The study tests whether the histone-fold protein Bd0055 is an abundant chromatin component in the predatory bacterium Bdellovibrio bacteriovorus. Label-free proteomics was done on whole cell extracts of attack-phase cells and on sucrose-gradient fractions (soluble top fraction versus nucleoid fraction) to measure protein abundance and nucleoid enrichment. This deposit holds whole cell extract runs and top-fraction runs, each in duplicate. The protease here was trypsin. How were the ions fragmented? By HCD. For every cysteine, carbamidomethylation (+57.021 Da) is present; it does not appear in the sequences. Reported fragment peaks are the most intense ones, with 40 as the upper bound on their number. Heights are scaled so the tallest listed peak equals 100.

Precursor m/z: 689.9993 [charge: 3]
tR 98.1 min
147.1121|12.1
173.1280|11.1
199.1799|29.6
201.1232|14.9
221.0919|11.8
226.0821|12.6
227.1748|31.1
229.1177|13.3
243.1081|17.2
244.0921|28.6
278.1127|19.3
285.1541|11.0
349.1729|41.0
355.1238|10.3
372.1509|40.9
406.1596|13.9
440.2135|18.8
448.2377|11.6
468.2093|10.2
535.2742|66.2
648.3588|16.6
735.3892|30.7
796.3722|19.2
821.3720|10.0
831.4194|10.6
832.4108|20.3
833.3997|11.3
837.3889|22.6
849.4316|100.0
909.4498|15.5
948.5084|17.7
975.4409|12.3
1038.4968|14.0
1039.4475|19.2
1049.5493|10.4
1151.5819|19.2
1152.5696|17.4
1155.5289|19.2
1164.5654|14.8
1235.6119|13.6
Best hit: GANEIGYGAADTVNSISVSDK
Conf.: 0.99
Mods: none
Chemical formula: C86H138N24O35
Calculated mass: 2066.9756 Da
Explained intensity: 65%
Bonds covered: 13 of 20
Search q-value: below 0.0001
Organism: Bdellovibrio bacteriovorus
Residues the ladder does not order: G1-N3, I5-A9, S19-D20
Fragment matches: 147.1121 = y1 | 173.1280 = internal TV-CO | 201.1232 = internal TV | 221.0919 = internal GY | 226.0821 = b3-NH3 | 243.1081 = b3 | 244.0921 = internal NE | 278.1127 = internal GYG | 349.1729 = y3 | 355.1238 = b4-NH3 | 372.1509 = b4 | 448.2377 = y4 | 468.2093 = b5-NH3 | 535.2742 = y5 | 648.3588 = y6 | 735.3892 = y7 | 831.4194 = y8-H2O | 832.4108 = y8-NH3 | 849.4316 = y8 | 948.5084 = y9 | 1049.5493 = y10 | 1164.5654 = y11 | 1235.6119 = y12